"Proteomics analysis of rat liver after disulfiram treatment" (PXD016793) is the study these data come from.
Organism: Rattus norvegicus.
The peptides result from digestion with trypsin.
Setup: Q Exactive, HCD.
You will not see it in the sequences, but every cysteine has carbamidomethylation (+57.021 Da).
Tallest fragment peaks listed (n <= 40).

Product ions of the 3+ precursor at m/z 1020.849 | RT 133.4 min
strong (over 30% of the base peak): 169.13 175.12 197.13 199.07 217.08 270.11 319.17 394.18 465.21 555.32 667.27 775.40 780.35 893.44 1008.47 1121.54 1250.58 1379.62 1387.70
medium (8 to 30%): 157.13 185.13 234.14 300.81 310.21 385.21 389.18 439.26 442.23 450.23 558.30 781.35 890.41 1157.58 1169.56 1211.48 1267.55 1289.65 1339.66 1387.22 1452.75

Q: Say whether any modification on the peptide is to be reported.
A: No, nothing to report.

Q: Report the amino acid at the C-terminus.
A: Lysine, i.e. K.

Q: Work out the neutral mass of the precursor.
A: By the relation M = (m/z − 1.00728) × 3, M is 3059.525 Da.

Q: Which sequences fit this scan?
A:
#1 DTAPVLEGLKGEEITKEEIDILSDACSK, confident

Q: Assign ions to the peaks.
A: y2 at 234.14, y3 at 394.18, y4 at 465.21, y6 at 667.27, y7 at 780.35, y8 at 893.44, y9 at 1008.47, y10 at 1121.54, y11 at 1250.58, y12 at 1379.62, y25^2 at 1387.22, b2 at 217.08, b13 at 1339.66, b14 at 1452.75, b2-18 at 199.07, b3-18 at 270.11, b24-18^2 at 1289.65, int PV-28 at 169.13, int PV at 197.13, int PVL at 310.21, int PVLE at 439.26

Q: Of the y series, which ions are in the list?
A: y2, y3, y4, y6, y7, y8, y9, y10, y11, y12 and y25.

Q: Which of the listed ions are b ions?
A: b2, b13 and b14.

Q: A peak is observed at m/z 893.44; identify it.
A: Assignment for m/z 893.44: y8, i.e. the last 8 residues (ILSDACSK), charge 1+.

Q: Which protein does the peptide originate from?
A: Mitochondrial proton/calcium exchanger protein (Letm1, Q5XIN6), residues 526 to 553.